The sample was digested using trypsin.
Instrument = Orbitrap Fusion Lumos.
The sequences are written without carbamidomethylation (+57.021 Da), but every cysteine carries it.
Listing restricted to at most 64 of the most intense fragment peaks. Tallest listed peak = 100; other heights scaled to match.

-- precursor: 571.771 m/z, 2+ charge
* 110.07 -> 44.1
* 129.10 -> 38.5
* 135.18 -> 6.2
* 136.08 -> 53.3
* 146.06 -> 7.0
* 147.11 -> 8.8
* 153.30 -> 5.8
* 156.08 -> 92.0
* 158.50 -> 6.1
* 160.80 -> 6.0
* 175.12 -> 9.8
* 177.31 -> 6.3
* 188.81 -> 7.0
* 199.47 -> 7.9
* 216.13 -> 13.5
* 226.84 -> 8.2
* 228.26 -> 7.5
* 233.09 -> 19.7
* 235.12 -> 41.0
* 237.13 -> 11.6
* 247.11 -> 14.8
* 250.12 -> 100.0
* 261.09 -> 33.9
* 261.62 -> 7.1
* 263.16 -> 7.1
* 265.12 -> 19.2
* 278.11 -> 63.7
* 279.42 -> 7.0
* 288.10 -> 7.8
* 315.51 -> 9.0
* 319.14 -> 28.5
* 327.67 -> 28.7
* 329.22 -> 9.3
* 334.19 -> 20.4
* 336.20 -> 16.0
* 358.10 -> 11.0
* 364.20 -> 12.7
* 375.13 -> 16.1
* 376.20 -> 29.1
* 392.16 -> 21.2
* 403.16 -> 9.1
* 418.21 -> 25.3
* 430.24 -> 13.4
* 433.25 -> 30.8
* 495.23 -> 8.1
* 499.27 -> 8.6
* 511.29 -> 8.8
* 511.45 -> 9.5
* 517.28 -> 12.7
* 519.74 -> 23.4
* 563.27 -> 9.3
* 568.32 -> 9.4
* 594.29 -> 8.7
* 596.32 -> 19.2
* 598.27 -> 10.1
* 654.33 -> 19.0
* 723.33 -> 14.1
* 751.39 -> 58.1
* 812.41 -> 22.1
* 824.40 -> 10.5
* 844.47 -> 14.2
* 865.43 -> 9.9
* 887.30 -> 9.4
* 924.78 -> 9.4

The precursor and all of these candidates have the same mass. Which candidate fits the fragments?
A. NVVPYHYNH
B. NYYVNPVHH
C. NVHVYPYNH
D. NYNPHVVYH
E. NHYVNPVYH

Answer: D, NYNPHVVYH. Counting the matched b and y ions gives 1 for A, 3 for B, 1 for C, 12 for D and 4 for E.

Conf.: secure, 99%
Ions assigned: 250.12 -> a2, 156.08 -> y1, 278.11 -> b2, 751.39 -> y6, 136.08 -> Y immonium, 110.07 -> H immonium, 235.12 -> internal PH, 261.09 -> b2-NH3, 433.25 -> internal PHVV, 376.20 -> y6^2, 327.67 -> y5^2, 319.14 -> y2, 418.21 -> y3, 392.16 -> b3, 334.19 -> internal PHV, 596.32 -> internal PHVVY, 654.33 -> y5, 375.13 -> b3-NH3, 336.20 -> internal HVV, 517.28 -> y4, 237.13 -> internal HV, 824.40 -> b7, 865.43 -> y7, 499.27 -> y4-H2O